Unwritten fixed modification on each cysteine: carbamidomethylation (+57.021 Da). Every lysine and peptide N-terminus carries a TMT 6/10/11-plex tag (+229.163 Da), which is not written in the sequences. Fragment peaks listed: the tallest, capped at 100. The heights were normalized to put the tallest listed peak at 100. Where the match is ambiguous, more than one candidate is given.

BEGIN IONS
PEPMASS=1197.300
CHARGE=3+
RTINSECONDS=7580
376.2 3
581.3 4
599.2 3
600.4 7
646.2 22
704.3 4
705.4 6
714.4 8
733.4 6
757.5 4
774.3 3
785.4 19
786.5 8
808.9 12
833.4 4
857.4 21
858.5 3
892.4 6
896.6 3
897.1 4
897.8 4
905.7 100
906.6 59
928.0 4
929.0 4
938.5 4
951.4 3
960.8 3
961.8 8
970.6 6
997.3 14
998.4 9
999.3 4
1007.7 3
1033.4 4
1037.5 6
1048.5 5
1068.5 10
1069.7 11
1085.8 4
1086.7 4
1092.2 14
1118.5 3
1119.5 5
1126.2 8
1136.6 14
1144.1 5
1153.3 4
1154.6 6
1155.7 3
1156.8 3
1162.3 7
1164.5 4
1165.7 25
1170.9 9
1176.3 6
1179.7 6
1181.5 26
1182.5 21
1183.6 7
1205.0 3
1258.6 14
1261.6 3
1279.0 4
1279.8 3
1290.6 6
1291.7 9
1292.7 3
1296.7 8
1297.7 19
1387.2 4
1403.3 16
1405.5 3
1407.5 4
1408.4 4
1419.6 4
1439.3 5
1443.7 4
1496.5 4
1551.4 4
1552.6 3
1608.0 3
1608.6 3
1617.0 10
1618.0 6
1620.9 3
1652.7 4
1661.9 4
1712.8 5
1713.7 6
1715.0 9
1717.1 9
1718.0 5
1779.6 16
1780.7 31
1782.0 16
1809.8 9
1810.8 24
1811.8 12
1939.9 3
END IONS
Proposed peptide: no reliable match
Observed mass: 3588.878 Da

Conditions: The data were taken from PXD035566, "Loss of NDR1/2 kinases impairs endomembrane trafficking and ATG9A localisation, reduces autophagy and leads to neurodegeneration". Derived from Mus musculus. Sample details: strain: C57BL/6J background; material: hippocampus; time: postnatal day 20; extract: total proteome (phospho-enrichment flow-through), high-pH reversed-phase fraction; tmt mix: 5 control and 5 Ndr1/2 double knockout hippocampi; fraction: high-pH fraction 4. The protein sample was treated with trypsin for digestion. Spectra were acquired by CID fragmentation; the instrument was Orbitrap Eclipse. Low-resolution MS/MS; allow 0.5 m/z on fragment masses.